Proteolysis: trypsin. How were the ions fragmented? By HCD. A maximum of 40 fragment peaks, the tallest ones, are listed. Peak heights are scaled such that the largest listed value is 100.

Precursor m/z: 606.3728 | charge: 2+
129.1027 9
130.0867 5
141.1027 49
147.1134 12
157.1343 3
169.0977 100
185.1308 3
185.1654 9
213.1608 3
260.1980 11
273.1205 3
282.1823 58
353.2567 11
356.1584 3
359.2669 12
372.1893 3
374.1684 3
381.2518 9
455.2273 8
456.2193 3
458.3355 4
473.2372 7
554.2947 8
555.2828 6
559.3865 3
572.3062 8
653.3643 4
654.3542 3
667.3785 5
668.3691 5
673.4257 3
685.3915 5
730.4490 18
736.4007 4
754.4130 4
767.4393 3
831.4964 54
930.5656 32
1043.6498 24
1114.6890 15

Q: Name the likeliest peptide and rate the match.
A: {"PALVTGNTVVLK": 0.99}

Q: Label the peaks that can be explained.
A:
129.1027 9 y1-H2O
130.0867 5 y1-NH3
141.1027 49 a2
147.1134 12 y1
157.1343 3 int(AL-CO)
169.0977 100 b2
185.1308 3 int(AL)
185.1654 9 int(LV-CO)
213.1608 3 int(LV)
260.1980 11 y2
273.1205 3 int(TGN)
282.1823 58 b3
353.2567 11 a4
356.1584 3 unknown
359.2669 12 y3
372.1893 3 int(VTGN)
374.1684 3 int(TGNT)
381.2518 9 b4
455.2273 8 unknown
456.2193 3 unknown
458.3355 4 y4
473.2372 7 unknown
554.2947 8 unknown
555.2828 6 unknown
559.3865 3 y5
572.3062 8 unknown
653.3643 4 b7
654.3542 3 unknown
667.3785 5 unknown
668.3691 5 unknown
673.4257 3 y6
685.3915 5 unknown
730.4490 18 y7
736.4007 4 b8-H2O
754.4130 4 b8
767.4393 3 unknown
831.4964 54 y8
930.5656 32 y9
1043.6498 24 y10
1114.6890 15 y11

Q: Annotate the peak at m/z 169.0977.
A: The ion b2 gives the peak at m/z 169.0977; it corresponds to the first 2 residues (PA), charge 1+.

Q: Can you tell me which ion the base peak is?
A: m/z 169.0977 is b2: the first 2 residues (PA), charge 1+.